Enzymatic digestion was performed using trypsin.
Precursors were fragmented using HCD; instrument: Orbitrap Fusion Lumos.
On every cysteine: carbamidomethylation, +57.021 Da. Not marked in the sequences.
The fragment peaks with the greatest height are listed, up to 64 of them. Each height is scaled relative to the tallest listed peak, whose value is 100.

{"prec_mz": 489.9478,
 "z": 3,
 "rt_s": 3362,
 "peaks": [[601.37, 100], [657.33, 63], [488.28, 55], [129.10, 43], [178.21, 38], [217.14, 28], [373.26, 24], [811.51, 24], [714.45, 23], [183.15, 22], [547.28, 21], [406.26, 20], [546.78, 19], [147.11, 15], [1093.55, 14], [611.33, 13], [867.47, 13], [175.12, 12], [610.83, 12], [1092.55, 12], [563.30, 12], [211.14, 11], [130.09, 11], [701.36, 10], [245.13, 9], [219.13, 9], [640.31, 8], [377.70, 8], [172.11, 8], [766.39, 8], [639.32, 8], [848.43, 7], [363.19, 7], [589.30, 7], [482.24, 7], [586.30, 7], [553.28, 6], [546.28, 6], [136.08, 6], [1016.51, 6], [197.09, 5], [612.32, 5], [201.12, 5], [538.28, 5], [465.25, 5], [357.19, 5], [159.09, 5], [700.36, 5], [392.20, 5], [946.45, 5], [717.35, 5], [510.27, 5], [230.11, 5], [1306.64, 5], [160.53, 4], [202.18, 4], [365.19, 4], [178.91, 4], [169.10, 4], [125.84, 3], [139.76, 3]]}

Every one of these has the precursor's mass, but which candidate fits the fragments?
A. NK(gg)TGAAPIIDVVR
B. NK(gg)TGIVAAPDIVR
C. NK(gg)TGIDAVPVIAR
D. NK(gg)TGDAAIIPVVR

Best fit: A
The counts of b and y ions that match are 12 for A, 2 for B, 2 for C and 3 for D.

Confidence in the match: 99%
Peak assignments: AP internal = 169.10, y1+ = 175.12, PI-CO internal = 183.15, PI internal = 211.14, TGA internal = 230.11, b2+ = 357.19, y3+ = 373.26, b7++ = 377.70, y7++ = 406.26, y4+ = 488.28, b5+ = 586.30, y5+ = 601.37, b6-H2O+ = 639.32, b6+ = 657.33, y6+ = 714.45, y7+ = 811.51, b8+ = 867.47